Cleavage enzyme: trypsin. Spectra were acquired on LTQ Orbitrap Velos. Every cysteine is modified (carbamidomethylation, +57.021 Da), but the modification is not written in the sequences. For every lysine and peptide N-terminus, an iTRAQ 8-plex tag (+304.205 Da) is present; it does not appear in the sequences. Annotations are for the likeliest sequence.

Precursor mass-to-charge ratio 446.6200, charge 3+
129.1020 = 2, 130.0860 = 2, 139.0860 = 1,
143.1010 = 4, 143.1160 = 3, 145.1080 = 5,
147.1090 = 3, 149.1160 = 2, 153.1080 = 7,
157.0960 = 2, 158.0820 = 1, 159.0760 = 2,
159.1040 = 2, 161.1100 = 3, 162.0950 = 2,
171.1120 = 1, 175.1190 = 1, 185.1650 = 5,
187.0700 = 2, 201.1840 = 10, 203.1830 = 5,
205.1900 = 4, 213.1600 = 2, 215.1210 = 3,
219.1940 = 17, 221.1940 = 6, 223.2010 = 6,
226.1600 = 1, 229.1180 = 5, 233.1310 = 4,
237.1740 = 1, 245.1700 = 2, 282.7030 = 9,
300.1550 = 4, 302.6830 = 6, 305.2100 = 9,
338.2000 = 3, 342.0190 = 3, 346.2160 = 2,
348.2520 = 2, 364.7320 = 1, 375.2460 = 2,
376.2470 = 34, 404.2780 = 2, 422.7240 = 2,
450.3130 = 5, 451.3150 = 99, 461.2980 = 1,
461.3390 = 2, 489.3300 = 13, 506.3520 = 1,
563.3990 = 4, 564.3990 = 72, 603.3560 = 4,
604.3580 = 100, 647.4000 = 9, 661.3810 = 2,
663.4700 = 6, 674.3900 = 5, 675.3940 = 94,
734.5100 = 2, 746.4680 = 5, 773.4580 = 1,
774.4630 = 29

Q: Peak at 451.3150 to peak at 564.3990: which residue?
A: The separation is 113.0840, consistent with leucine or isoleucine (L/I) at residue mass 113.0841.

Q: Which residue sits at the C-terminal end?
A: K, lysine.

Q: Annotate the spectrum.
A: internal AV-CO = 143.1160, internal DA-CO = 159.0760, internal AV = 171.1120, internal VL-CO = 185.1650, internal DA = 187.0700, internal VL = 213.1600, y1++ = 226.1600, internal LD = 229.1180, y2++ = 282.7030, internal LDA = 300.1550, tag ion = 305.2100, a1 = 348.2520, b1 = 376.2470, y1 = 451.3150, a2 = 461.3390, b2 = 489.3300, y2 = 564.3990, b3 = 604.3580, a4 = 647.4000, y3 = 663.4700, b4 = 675.3940, y4 = 734.5100, a5 = 746.4680, b5 = 774.4630

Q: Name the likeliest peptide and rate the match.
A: ALDAVLK
Certainty: probable, 90%

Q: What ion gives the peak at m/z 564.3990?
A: It is y2 at m/z 564.3990: the last 2 residues (LK), charge 1+.